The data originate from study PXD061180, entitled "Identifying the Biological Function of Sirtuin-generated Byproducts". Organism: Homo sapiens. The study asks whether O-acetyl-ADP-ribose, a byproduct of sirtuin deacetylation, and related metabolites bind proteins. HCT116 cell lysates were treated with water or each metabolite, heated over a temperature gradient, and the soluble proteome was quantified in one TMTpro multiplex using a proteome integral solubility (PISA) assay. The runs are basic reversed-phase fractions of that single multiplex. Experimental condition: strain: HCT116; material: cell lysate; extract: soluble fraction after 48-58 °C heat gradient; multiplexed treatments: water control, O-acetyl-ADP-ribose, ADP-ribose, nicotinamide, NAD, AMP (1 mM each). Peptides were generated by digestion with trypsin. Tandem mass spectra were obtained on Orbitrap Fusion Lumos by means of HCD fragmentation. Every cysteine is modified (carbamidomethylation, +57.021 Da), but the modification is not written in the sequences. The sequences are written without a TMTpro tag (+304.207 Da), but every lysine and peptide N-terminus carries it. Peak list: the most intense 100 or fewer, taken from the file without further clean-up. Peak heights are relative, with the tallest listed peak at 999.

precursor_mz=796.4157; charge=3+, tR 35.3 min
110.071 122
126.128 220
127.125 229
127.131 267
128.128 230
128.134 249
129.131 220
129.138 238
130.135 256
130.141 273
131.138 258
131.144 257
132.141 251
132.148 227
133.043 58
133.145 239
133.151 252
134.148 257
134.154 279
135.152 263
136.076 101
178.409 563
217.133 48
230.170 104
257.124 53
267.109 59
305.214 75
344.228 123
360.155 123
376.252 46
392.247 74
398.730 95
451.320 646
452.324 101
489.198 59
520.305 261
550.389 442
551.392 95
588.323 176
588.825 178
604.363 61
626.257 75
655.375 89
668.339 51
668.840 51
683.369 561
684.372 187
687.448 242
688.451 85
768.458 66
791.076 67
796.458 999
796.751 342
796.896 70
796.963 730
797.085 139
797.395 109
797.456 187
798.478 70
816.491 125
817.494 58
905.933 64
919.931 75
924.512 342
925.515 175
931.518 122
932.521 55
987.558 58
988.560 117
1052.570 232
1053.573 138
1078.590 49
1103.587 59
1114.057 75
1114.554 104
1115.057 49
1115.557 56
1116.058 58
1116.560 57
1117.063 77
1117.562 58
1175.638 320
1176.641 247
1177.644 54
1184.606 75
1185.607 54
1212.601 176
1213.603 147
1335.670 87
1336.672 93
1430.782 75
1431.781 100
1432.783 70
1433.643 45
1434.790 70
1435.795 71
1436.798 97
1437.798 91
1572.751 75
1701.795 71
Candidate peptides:
1. SQYLQQCPFDEHVK (0.99)
Modifications: only the fixed ones
Precursor error: +0.7 ppm
Explained intensity: 68%
Backbone bonds with an ion: 12 of 13
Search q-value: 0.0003
Protein: Albumin (ALB, P02769)
Residues: 52-65
Peaks accounted for:
451.320,y1
550.389,y2
687.448,y3
344.228,y3++
816.491,y4
931.518,y5
1078.590,y6
1175.638,y7
588.323,y7++
1335.670,y8
668.339,y8++
392.247,b1
520.305,b2
683.369,b3
924.512,b5
1052.570,b6
1212.601,b7
798.478,y4-H2O
655.375,a3
1184.606,a7
257.124,internal QQ
267.109,internal EH
360.155,internal PFD
489.198,internal PFDE
626.257,internal PFDEH
110.071,immonium H
133.043,immonium C(cam)
136.076,immonium Y
305.214,intact tag
126.128,reporter
127.125,reporter
127.131,reporter
128.128,reporter
128.134,reporter
129.131,reporter
129.138,reporter
130.135,reporter
130.141,reporter
131.138,reporter
131.144,reporter
132.141,reporter
132.148,reporter
133.145,reporter
133.151,reporter
134.148,reporter
134.154,reporter
135.152,reporter
452.324,y1 isotope
551.392,y2 isotope
588.825,y7++ isotope
668.840,y8++ isotope
684.372,b3 isotope
688.451,y3 isotope
817.494,y4 isotope
925.515,b5 isotope
932.521,y5 isotope
1053.573,b6 isotope
1176.641,y7 isotope
1177.644,y7 2nd isotope
1185.607,a7 isotope
1213.603,b7 isotope
1336.672,y8 isotope